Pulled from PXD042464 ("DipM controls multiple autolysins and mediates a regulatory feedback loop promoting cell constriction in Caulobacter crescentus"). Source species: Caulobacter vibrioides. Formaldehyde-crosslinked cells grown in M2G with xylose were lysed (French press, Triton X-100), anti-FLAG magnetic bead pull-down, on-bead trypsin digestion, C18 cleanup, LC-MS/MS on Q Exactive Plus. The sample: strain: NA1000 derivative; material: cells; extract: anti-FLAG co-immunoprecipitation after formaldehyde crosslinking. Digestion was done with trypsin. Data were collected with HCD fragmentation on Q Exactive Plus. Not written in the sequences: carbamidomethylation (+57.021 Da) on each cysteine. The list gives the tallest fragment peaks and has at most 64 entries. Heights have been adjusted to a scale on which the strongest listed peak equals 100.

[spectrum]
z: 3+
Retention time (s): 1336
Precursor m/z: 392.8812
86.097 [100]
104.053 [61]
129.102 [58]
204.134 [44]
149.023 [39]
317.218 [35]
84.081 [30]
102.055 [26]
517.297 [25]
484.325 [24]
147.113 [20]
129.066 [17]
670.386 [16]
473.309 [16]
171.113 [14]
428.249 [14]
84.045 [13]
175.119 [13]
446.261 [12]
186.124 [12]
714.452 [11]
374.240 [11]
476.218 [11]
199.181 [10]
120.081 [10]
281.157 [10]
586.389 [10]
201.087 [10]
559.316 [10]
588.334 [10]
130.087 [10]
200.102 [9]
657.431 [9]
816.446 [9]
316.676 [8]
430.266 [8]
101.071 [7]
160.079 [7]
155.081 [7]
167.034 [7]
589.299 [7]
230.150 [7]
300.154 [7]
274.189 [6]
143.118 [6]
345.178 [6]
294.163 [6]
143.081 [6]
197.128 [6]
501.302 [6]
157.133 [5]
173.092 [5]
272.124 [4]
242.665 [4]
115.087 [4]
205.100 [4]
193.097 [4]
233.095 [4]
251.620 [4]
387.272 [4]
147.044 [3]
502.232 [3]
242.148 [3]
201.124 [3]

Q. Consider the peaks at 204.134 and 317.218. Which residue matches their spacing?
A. A difference of 113.084 is observed; it matches leucine or isoleucine (L/I), residue mass 113.084.

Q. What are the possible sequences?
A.
  MTKDIAAELGK	secure, 99%

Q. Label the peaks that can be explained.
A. 84.045: immonium E-H2O | 84.081: immonium K-NH3 | 86.097: immonium L/I | 102.055: immonium E | 104.053: immonium M | 115.087: internal AA-CO | 129.102: y1-H2O+ | 130.087: y1-NH3+ | 143.081: internal AA | 143.118: internal LG-CO | 147.113: y1+ | 171.113: internal LG | 173.092: internal AE-CO | 186.124: y2-H2O+ | 201.087: internal AE | 204.134: y2+ | 205.100: a2+ | 230.150: internal TK | 233.095: b2+ | 272.124: internal AAE | 300.154: internal DIA | 317.218: y3+ | 345.178: internal TKD | 428.249: y4-H2O+ | 446.261: y4+ | 476.218: b4+ | 517.297: y5+ | 588.334: y6+ | 589.299: b5+ | 816.446: y8+
Another precursor seems to contribute: AGALVGGIK (2+, m/z 393.25): 129.066: b2+ | 200.102: b3+ | 374.240: y4+ | 473.309: y5+ | 586.389: y6+ | 657.431: y7+ | 714.452: y8+